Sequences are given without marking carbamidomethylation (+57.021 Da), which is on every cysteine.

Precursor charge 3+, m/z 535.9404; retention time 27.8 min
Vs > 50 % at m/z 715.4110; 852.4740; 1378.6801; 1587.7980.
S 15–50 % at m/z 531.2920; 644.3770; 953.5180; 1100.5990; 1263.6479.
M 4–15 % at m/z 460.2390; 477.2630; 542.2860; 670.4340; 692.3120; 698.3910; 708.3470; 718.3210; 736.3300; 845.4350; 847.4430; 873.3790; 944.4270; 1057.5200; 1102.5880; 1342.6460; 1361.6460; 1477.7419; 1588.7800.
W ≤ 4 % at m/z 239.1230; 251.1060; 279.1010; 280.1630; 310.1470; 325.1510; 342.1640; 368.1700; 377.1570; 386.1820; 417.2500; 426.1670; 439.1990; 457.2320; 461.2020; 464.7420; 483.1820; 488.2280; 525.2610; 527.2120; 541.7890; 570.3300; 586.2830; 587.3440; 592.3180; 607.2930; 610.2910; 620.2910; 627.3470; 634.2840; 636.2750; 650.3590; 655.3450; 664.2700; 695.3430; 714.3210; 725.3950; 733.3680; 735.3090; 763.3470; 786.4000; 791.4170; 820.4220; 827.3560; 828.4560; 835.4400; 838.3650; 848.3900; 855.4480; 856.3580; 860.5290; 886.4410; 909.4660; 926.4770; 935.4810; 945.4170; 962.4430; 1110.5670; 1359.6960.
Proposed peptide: QVDYFTHAINLER
ID confidence: almost certain
Other contenders: none close
Modified residues: none | Monoisotopic mass: 1604.7947 Da | Precursor error: +2.9 ppm | Bonds covered: 10 of 12 | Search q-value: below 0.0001 | Neutral mass: 1604.799 Da | Order taken from the database: L11-R13
Ions assigned: 417.2500 = y3; 531.2920 = y4; 644.3770 = y5; 715.4110 = y6; 852.4740 = y7; 953.5180 = y8; 477.2630 = y8(2+); 1100.5990 = y9; 1263.6479 = y10; 1378.6801 = y11; 1477.7419 = y12; 962.4430 = b8; 627.3470 = y5-NH3; 698.3910 = y6-NH3; 835.4400 = y7-NH3; 541.7890 = y9-H2O(2+); 542.2860 = y9-NH3(2+); 1361.6460 = y11-NH3; 325.1510 = b3-H2O; 636.2750 = b5-NH3; 736.3300 = b6-H2O; 873.3790 = b7-H2O; 944.4270 = b8-H2O; 945.4170 = b8-NH3; 1057.5200 = b9-H2O; 586.2830 = b10-H2O(2+); 251.1060 = internal DY-CO; 279.1010 = internal DY; 386.1820 = internal FTH; 426.1670 = internal DYF

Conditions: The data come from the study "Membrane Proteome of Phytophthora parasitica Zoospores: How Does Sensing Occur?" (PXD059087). Source species: Phytophthora nicotianae. Sample conditions: material: zoospore flagella membrane fraction; time: zoospore stage; medium: V8 liquid medium, then 2% water agar for 7 days, zoospores released in water; extract: membrane-enriched (Mem-PER), SDS-PAGE gel band in-gel tryptic digest. Protease: trypsin. Analysis was carried out on timsTOF Pro.